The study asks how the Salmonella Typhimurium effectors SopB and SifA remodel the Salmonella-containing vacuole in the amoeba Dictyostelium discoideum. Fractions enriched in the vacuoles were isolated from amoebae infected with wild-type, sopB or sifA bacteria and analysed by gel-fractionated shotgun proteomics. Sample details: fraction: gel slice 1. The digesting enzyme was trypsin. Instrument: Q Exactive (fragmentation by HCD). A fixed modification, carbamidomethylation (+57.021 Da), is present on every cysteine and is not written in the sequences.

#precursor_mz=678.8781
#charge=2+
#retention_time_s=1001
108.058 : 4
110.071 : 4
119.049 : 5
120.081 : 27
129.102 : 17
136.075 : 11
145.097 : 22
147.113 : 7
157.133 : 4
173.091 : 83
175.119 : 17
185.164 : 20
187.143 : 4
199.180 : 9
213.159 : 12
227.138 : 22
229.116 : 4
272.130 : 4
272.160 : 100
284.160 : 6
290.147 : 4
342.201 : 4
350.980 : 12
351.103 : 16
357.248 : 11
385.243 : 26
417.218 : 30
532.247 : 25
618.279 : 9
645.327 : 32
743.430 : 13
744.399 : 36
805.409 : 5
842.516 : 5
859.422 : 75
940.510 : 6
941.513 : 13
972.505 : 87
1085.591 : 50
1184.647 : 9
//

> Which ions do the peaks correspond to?
y1 (175.119), y3 (417.218), y4 (532.247), y5 (645.327), y6 (744.399), y7 (859.422), y8 (972.505), y9 (1085.591), y10 (1184.647), b2 (173.091), b3 (272.160), b4 (385.243), y2-17 (272.130), a2 (145.097), a4 (357.248), int(VI-28) (185.164), int(VI) (213.159), int(ID) (229.116), int(IID) (342.201)

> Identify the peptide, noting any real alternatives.
TAVIIDVLDQNR
Conf.: confident, 99%